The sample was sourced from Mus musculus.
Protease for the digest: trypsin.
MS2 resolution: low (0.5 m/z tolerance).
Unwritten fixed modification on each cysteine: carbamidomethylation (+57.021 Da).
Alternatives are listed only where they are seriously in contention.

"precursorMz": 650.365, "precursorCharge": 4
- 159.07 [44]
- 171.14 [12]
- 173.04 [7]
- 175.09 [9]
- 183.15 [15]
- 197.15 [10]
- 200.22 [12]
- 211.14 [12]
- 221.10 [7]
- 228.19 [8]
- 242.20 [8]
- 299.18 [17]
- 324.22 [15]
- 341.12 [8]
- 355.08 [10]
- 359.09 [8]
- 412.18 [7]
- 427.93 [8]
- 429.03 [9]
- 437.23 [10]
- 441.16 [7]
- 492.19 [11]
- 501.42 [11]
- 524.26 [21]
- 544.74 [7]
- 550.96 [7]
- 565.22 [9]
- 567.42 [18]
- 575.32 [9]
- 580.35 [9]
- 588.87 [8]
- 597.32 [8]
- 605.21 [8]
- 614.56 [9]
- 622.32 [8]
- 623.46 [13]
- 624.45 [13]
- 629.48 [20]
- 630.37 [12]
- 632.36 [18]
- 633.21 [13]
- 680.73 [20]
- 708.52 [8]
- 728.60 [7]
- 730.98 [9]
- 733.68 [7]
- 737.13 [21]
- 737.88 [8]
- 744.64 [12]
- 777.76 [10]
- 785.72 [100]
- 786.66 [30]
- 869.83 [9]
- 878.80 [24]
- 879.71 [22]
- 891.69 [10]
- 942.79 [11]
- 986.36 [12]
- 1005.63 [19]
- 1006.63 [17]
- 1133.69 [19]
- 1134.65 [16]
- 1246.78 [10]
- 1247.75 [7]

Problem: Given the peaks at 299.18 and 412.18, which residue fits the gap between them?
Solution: The residue mass of leucine or isoleucine (L/I) is 113.08, which matches the gap of 113.00.

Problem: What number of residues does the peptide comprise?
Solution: Number of residues: 22.

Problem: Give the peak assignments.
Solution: W immonium = 159.07, b2 = 171.14, y1 = 175.09, b3 = 299.18, b4 = 412.18, y4 = 501.42, y13+++ = 524.26, y9++ = 567.42, y5 = 629.48, y11++ = 680.73, b13++ = 733.68, y12++ = 737.13, b19+++ = 737.88, y13++ = 785.72, y14++ = 878.80, y7 = 891.69, y15++ = 942.79, y16++ = 986.36, y8 = 1005.63, y9 = 1133.69, y9 isotope = 1134.65, y10 = 1246.78, y10 isotope = 1247.75

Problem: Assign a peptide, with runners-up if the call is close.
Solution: VAQLDTSQWPLLLKNFDKLNVR
Estimated confidence: high, 99%

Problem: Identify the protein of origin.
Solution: H/ACA ribonucleoprotein complex subunit DKC1 (Dkc1, Q9ESX5), residues 44 to 65.

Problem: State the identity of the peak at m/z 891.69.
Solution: The signal at m/z 891.69 corresponds to y7, namely the last 7 residues (FDKLNVR), charge 1+.